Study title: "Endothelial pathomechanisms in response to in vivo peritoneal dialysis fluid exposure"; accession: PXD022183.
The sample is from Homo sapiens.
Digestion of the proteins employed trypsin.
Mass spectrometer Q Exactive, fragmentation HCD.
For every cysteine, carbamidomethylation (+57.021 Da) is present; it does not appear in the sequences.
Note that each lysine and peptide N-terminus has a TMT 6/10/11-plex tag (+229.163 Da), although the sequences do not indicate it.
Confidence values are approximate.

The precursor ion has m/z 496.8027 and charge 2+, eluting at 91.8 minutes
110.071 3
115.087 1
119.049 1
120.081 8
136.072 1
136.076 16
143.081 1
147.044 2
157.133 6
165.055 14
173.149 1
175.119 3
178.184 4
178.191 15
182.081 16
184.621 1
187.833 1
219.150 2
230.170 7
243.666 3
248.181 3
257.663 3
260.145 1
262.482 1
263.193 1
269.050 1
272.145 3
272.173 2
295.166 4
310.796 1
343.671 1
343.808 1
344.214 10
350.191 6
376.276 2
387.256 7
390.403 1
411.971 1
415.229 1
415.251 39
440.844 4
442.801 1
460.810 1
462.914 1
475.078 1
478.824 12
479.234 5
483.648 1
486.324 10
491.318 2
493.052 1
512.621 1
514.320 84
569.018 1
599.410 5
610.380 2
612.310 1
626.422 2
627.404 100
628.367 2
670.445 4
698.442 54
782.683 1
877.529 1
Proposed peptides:
1. NAVLAIY (very strong)
Mods: only the fixed ones | Formula: C44[13C]4H78N9[15N]O12 | Theoretical neutral mass: 991.5905 Da | Bond coverage: 6 of 6 | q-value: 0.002 | Measured neutral mass: 991.591 Da | Termini: one end was not made by the enzyme | Stretches of unproven order: none
Peak assignments:
ion	m/z
y1	182.081
y2	295.166
b1	344.214
b2	415.251
b3	514.320
b4	627.404
b5	698.442
b4-NH3	610.380
a2	387.256
a3	486.324
a4	599.410
a5	670.445
imm. Y	136.076
whole tag	230.170